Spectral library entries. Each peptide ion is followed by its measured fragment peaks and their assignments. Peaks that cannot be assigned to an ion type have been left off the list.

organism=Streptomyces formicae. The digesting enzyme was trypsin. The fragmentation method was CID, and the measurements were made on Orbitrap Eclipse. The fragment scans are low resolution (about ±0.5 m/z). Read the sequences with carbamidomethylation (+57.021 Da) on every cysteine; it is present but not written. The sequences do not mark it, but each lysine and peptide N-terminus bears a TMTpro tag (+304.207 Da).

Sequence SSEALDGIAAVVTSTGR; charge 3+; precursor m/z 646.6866
232.11|7% <y2>
333.16|23% <y3>
420.22|57% <y4>
421.20|6% <y4 isotope>
451.30|5% <a2>
482.73|11% <b7 2+>
521.20|32% <y5>
522.28|5% <y5 isotope>
539.28|35% <b8 2+>
574.78|56% <b9 2+>
610.32|61% <b10 2+>
620.31|36% <y6>
659.86|35% <b11 2+>
709.61|100% <b12 2+>
719.41|20% <y7>
720.36|6% <y7 isotope>
750.91|6% <b13-H2O 2+>
759.88|99% <b13 2+>
790.34|10% <y8>
794.38|49% <b14-H2O 2+>
803.37|6% <b14 2+>
844.92|17% <b15-H2O 2+>
861.44|17% <y9>
873.42|8% <b16-H2O 2+>
964.51|8% <b7>
Estimated confidence: 0.99